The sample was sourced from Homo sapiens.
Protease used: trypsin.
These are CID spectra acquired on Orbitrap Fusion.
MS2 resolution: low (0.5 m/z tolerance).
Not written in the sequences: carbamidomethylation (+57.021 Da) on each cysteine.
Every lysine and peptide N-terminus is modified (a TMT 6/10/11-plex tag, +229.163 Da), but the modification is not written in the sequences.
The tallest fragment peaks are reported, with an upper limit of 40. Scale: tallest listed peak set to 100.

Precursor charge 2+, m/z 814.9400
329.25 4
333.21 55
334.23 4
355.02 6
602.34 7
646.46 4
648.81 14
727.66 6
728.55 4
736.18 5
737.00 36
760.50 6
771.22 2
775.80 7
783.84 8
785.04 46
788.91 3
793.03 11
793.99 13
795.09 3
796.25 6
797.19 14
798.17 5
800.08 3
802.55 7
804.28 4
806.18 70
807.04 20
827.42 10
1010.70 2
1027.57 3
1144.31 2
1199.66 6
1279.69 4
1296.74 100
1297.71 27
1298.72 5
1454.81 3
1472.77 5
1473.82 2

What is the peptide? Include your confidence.
  VSVMRPQPGDTGR (confidence 99%)

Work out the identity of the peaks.
y(3) +TGR at 333.21, y(6) +PGD at 602.34, y(8) +PQ at 827.42, b(1) +V at 329.25, b(4) +SVM at 646.46, b(5) +R at 802.55, b(7) +PQ at 1027.57, b(10) +PGD at 1296.74, b(10)^2 at 648.81, b(12) +TG at 1454.81, b(7)-17 at 1010.70, b(10)-17 at 1279.69, precursor-18^2 at 806.18, b(10)+i at 1297.71

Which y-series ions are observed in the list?
y3, y6 and y8.

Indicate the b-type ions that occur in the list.
b1, b4, b5, b7, b10 and b12.

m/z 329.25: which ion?
m/z 329.25, ion b(1), the first residue (V), charge 1+.